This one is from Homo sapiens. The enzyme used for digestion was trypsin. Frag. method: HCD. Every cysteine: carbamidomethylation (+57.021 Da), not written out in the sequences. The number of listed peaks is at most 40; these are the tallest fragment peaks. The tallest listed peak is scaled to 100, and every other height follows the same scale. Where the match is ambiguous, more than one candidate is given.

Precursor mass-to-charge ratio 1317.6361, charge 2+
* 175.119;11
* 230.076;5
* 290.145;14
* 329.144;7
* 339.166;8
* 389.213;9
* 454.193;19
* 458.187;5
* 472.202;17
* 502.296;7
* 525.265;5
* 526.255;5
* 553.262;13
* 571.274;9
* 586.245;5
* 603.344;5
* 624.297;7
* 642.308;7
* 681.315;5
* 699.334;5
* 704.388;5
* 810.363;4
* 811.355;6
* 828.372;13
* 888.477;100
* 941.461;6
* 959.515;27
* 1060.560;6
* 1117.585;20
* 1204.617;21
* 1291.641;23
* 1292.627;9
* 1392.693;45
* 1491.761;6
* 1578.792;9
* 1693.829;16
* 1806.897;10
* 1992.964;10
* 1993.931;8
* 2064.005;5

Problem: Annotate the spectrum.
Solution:
175.119 → y_1 +R
290.145 → y_2 +D
389.213 → y_3 +V
502.296 → y_4 +L
603.344 → y_5 +T
704.388 → y_6 +T
888.477 → y_8 +PS
959.515 → y_9 +A
1060.560 → y_10 +T
1117.585 → y_11 +G
1204.617 → y_12 +S
1291.641 → y_13 +S
1392.693 → y_14 +T
1491.761 → y_15 +V
1578.792 → y_16 +S
1693.829 → y_17 +D
1806.897 → y_18 +I
1992.964 → y_20 +GE
2064.005 → y_21 +A
472.202 → b_4
571.274 → b_5 +V
642.308 → b_6 +A
699.334 → b_7 +G
828.372 → b_8 +E
941.461 → b_9 +I
339.166 → b_3-H2O
454.193 → b_4-H2O
553.262 → b_5-H2O
624.297 → b_6-H2O
681.315 → b_7-H2O
810.363 → b_8-H2O
230.076 → int ND
329.144 → int NDV

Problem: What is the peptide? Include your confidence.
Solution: EINDVAGEIDSVTSSGTAPSTTLVDR (confidence 99%)